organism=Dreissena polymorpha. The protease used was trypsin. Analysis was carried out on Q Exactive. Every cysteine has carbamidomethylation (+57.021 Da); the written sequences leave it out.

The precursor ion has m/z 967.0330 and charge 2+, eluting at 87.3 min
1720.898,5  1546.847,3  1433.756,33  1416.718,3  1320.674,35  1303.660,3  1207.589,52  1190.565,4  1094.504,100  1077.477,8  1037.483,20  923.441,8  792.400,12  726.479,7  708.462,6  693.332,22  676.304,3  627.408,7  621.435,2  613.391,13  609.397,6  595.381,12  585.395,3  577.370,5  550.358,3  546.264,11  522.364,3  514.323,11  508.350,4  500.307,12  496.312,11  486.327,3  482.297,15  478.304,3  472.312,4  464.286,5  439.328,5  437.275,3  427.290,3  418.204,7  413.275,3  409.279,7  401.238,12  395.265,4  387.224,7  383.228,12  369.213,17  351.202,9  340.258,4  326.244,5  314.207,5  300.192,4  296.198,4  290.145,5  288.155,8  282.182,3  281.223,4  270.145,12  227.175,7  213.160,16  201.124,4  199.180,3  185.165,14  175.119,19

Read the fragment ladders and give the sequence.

At charge 2+, a precursor m/z of 967.0330 gives a neutral mass of 1932.051 Da.

The y ladder begins at 19.018 (water plus a proton) and is read from the C-terminus:
y1 175.119: +156.101 = R
y2 290.145: +115.026 = D
y3 418.204: +128.059 = Q
y4 546.264: +128.060 = Q
y5 693.332: +147.068 = F
y6 792.400: +99.068 = V
y7 923.441: +131.041 = M
y8 1037.483: +114.042 = N
y9 1094.504: +57.021 = G
y10 1207.589: +113.085 = L/I
y11 1320.674: +113.085 = L/I
y12 1433.756: +113.082 = L/I
y13 1546.847: +113.091 = L/I
y15 1720.898: +174.051 = perhaps S + S
From the final y ion to the full peptide (MH+): 212.16 = a gap consistent with L/I + V

The b ions, taken from the N-terminus, build up from a proton (1.007):
b2 213.160: +212.153 = a gap consistent with L/I + V
b3 300.192: +87.032 = S
b4 387.224: +87.032 = S
b5 500.307: +113.083 = L/I
b6 613.391: +113.084 = L/I
b7 726.479: +113.088 = L/I

That gives {212.153}SSLLLLGNMVFQQDR; these steps do not settle the rest. L = Leu or Ile.

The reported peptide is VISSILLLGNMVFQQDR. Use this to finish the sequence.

212.153 = VI (calculated 212.152)
Total: 1932.050 Da calculated, 1932.051 Da from the precursor.

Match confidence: very strong
Fragment annotation: 175.119 (y1), 185.165 (a2), 199.180 (int(IL-CO)), 201.124 (int(IS)), 213.160 (b2), 227.175 (int(IL)), 270.145 (int(ISS-H2O)), 282.182 (b3-H2O), 288.155 (int(ISS)), 290.145 (y2), 296.198 (int(SIL-H2O)), 300.192 (b3), 314.207 (int(SIL)), 340.258 (int(ILL)), 369.213 (b4-H2O), 387.224 (b4), 401.238 (int(ISSI)), 418.204 (y3), 427.290 (int(SILL)), 472.312 (a5), 482.297 (b5-H2O), 500.307 (b5), 546.264 (y4), 585.395 (a6), 595.381 (b6-H2O), 613.391 (b6), 676.304 (y5-NH3), 693.332 (y5), 708.462 (b7-H2O), 726.479 (b7), 792.400 (y6), 923.441 (y7), 1037.483 (y8), 1077.477 (y9-NH3), 1094.504 (y9), 1190.565 (y10-NH3), 1207.589 (y10), 1320.674 (y11), 1416.718 (y12-NH3), 1433.756 (y12), 1546.847 (y13), 1720.898 (y15)